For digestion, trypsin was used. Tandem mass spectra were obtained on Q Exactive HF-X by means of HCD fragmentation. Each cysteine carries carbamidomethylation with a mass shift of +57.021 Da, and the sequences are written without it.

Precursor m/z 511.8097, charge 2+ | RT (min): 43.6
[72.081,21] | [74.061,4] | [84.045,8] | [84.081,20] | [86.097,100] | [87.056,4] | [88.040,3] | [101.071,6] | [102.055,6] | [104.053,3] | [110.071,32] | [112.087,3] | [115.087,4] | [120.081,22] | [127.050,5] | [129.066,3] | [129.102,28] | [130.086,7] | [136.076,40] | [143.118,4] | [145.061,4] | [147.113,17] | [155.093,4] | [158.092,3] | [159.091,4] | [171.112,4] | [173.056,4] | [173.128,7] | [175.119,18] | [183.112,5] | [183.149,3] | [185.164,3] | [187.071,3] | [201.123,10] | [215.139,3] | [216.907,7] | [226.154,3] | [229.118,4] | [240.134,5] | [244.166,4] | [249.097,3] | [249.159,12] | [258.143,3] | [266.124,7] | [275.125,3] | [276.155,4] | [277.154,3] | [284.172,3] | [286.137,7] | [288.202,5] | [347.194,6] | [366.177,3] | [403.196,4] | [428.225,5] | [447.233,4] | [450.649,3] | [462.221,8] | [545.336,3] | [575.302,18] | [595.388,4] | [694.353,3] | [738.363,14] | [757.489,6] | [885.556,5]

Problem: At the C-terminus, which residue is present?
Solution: Arginine [R].

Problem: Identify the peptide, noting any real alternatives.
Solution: HQIVVSALR (prob. 0.90); HQSVIGLLR (prob. 0.05)
More than one sequence is compatible with the scan.

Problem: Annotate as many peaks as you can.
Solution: y1 175.12 | y2 288.20 | y5 545.34 | y7 757.49 | y8 885.56 | b2 266.12 | y1-17 158.09 | b2-17 249.10 | int(VSA-18) 240.13 | int(VSA) 258.14 | Imm-V 72.08 | Imm-Q-17 84.05 | Imm-L/I 86.10 | Imm-Q 101.07 | Imm-H 110.07 | Imm-R-17 112.09
Probably mixed in: GDLYIDAEK, charge 2, m/z 512.25; its peaks: y1 147.11 | b2 173.06 | y2 276.16 | b3 286.14 | y3 347.19 | y4 462.22 | y5 575.30 | y6 738.36